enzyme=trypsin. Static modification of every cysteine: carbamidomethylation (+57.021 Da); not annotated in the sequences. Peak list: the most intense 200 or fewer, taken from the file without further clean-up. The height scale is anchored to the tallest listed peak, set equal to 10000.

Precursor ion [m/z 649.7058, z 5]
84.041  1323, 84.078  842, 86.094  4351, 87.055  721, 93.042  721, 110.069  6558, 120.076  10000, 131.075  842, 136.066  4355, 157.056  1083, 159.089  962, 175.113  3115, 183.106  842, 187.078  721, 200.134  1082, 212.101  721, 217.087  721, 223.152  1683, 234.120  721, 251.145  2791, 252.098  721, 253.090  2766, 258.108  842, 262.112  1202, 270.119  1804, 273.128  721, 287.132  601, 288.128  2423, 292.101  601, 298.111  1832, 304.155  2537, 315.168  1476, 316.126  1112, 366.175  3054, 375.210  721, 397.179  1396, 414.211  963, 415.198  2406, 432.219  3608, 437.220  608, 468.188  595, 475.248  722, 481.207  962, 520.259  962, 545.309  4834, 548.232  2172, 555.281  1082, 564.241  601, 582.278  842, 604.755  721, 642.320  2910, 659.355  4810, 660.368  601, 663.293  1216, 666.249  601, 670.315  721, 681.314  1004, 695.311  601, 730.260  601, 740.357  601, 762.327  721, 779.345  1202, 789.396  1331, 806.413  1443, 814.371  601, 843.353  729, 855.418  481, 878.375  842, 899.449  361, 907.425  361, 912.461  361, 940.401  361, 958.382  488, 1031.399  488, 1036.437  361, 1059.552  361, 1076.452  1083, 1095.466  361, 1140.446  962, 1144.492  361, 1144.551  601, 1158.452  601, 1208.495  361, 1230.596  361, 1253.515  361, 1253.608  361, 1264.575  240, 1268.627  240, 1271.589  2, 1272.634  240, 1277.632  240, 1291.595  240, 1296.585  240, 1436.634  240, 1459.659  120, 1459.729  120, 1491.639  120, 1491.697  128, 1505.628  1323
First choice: EWLHDSQM[Oxidation]DLHDIHIGYSSGTFNLQER (fairly confident)
PTMs: oxidation on M8; Theoretical neutral mass: 3243.4680 Da; Mass error: +7.6 ppm; Matched intensity: 52%; Cleavages seen: 10 of 26; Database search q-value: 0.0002; Precursor neutral mass: 3243.493 Da; Order not fixed by the main ion series: E1-W2, L3-D5, S6-D9, L10-D12, I13-T21
Assigned peaks: 175.11 y1 +R, 304.16 y2 +E, 432.22 y3 +Q, 545.31 y4 +L, 659.36 y5 +N, 806.41 y6 +F, 855.42 y22+++, 316.13 b2 +EW, 681.31 b5 +LHD, 1158.45 b9, 762.33 b12++ +LHD, 287.13 y2-NH3, 414.21 y3-H2O, 415.20 y3-NH3, 642.32 y5-NH3, 789.40 y6-NH3, 1230.60 y21-NH3++, 298.11 b2-H2O, 663.29 b5-H2O, 878.38 b7-H2O, 1140.45 b9-H2O, 1253.52 b10-H2O, 1505.63 b12-H2O, 288.13 a2, 253.09 internal HD, 258.11 internal QE, 366.18 internal LHD, 468.19 internal HDSQ, 481.21 internal DLHD, 86.09 imm L/I, 87.06 imm N, 110.07 imm H, 159.09 imm W, 660.37 y5 isotope